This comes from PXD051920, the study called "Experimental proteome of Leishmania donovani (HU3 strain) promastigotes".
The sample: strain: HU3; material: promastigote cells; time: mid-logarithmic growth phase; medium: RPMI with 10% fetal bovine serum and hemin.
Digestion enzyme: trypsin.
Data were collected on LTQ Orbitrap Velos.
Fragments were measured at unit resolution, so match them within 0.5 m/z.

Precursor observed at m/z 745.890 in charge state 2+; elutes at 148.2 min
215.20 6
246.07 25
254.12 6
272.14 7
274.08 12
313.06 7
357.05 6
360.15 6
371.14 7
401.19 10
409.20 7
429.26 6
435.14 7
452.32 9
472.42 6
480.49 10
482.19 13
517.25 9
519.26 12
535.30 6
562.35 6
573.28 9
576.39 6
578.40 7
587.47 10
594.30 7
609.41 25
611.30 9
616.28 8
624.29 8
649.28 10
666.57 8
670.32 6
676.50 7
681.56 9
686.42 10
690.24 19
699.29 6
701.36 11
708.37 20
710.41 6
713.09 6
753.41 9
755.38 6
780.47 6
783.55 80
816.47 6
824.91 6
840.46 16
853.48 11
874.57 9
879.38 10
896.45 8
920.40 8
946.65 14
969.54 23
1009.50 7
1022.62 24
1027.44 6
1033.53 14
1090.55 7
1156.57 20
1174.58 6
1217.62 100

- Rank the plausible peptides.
  1) C(cam)LPSSYPVGELLR	99%

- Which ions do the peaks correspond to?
  y11 (1217.62), y7 (783.55), y11++ (609.41), a2 (246.07), b6 (708.37), b6-H2O (690.24), y9 (1033.53), y8 (946.65), b2 (274.08), y6 (686.42), y3 (401.19), y5 (587.47), a5 or y9++ (517.25), b10 (1090.55), b3 (371.14)

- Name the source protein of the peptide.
  Alpha/beta hydrolase family protein (CGC21_27250, A0A3Q8INV4), residues 127 to 139 (not unique: other genes encoding it, 1).

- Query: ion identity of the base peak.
  The peak at m/z 1217.62 comes from y11, that is, the last 11 residues (PSSYPVGELLR), charge 1+.

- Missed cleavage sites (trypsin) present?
  Count: 0.

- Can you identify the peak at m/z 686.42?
  Peak m/z 686.42 -> y6: the last 6 residues (VGELLR), charge 1+.